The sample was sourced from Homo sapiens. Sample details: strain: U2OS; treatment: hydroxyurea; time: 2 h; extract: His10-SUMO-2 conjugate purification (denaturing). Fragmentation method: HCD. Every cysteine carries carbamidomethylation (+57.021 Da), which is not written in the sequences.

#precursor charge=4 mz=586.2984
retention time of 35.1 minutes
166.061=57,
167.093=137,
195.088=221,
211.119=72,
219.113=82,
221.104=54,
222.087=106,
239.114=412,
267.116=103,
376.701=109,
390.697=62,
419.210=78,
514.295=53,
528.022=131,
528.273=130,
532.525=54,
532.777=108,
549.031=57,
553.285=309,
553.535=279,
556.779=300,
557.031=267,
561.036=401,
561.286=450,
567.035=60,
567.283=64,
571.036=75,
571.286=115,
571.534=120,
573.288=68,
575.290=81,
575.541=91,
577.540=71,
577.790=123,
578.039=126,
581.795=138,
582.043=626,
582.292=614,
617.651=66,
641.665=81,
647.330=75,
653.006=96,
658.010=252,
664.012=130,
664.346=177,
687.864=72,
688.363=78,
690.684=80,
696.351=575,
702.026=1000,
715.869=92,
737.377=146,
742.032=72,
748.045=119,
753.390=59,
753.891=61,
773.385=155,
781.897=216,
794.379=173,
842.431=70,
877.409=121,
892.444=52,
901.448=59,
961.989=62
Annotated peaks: 687.864 = y13++; 753.390 = y14++ +M; 781.897 = y15++ +G; 567.283 = y16+++ +H; 653.006 = y18+++ +RT; 702.026 = y19+++ +F; 561.036 = y20++++ +H; 239.114 = b2+ +TH; 390.697 = b6++; 419.210 = b7++ +G; 737.377 = b20+++; 773.385 = y15-NH3++; 892.444 = y17-NH3++; 221.104 = b2-H2O+; 211.119 = a2+; 581.795 = parent-H2O++++; 582.043 = parent-NH3++++; 561.286 = y20++++ M+1; 582.292 = parent-NH3++++ M+1; 688.363 = y13++ M+1; 753.891 = y14++ M+1
Ranking:
1. THFRTHGMAFIRARQGAVGDN [strong, 90%]
Mods: none | Elemental formula: C100H156N36O28S | Mass error: +1.5 ppm | Intensity explained: 47% | Residues whose order the peaks leave open: R4-T5, A9-D20